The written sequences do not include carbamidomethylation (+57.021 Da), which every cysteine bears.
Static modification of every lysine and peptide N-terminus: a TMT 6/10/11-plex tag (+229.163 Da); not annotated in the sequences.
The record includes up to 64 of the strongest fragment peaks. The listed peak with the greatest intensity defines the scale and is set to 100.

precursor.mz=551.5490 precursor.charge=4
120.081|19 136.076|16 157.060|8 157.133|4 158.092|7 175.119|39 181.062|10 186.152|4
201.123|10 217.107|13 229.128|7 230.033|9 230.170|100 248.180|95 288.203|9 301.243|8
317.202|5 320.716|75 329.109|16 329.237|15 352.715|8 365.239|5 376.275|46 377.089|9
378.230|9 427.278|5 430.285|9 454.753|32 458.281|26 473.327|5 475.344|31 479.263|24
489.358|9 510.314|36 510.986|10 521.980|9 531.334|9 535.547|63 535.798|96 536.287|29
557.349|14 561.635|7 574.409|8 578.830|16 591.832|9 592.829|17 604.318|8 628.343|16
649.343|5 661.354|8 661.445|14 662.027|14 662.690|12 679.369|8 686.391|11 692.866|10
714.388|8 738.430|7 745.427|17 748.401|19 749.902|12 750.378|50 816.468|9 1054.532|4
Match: VEVERDNLAEDIM[+15.9949]RLR (prob. 0.99)
Chemical formula: C89[13C]4H160N27[15N]O31S
Precursor mass error: +1.8 ppm
Explained intensity: 51%
Bonds covered: 12 of 15
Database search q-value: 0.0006
Protein match: Vimentin (VIM, P08670)
Protein positions: 171-186
Residues the ladder does not order: R5-D6, I12-R14
Fragment annotation: 175.12: y1; 288.20: y2; 352.72: y5++; 329.24: b1; 458.28: b2; 557.35: b3; 686.39: b4; 479.26: b6++; 536.29: b7++; 592.83: b8++; 628.34: b9++; 692.87: b10++; 750.38: b11++; 158.09: y1-NH3; 427.28: y3-NH3; 320.72: y5-CH4SO++; 1054.53: b7-NH3; 301.24: a1; 430.29: a2; 535.55: prec-CH4SO++++; 230.17: whole tag; 535.80: prec-CH4SO++++ isotope

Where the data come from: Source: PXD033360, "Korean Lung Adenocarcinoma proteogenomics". The sample was prepared from Homo sapiens. Sample conditions: material: lung tissue; clinical group: never-smoker lung adenocarcinoma without EGFR or ALK alteration; extract: tryptic peptides, high-pH reversed-phase fraction, global proteome; fraction: 24. Digested with trypsin. Instrument = Q Exactive; fragmentation = HCD.